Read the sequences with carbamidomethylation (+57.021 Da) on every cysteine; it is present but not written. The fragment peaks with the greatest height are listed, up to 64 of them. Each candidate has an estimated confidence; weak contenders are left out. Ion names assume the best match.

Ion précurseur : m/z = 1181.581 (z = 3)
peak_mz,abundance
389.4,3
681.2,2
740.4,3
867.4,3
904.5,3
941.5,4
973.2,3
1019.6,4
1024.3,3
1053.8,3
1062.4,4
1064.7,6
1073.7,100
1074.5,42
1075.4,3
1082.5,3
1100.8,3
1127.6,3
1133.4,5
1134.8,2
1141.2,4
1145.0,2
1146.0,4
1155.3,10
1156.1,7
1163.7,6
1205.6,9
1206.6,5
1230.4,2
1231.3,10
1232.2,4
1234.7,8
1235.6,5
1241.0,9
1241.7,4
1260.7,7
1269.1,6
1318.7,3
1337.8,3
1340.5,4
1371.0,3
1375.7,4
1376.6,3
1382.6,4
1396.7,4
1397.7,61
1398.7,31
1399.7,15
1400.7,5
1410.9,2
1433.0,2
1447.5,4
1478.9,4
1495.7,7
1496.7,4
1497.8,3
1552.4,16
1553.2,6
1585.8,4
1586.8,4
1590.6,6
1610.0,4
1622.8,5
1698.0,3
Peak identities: 389.4 y3 +ELK, 904.5 y8, 1019.6 y9 +D, 1205.6 y11 +AD, 1318.7 y12 +L, 1375.7 y13 +G, 1585.8 y15 +PL, 1073.7 y21^2, 1155.3 y22^2 +Y, 1234.7 b13, 1397.7 b14 +Y, 1206.6 y11 iso1, 1235.6 b13 iso1, 1376.6 y13 iso1, 1398.7 b14 iso1, 1586.8 y15 iso1
First choice: VAGGPLGEVEDPLYPGGSFDPLGLADDPEAFAELK
Posterior probability: 0.90
Chemical formula: C161H240N36O54
Monoisotopic mass: 3541.7141 Da
Intensity explained: 50%
Cleavages seen: 9 of 34

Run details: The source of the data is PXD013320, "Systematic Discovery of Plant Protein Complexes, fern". The biological source of the sample is Ceratopteris richardii. Conditions of this sample: run type: fraction series; material: frond extract; extract: native extract, size exclusion chromatography. Digestion was done with trypsin. What were the spectra measured on? Orbitrap Fusion. Fragments were measured at unit resolution, so match them within 0.5 m/z.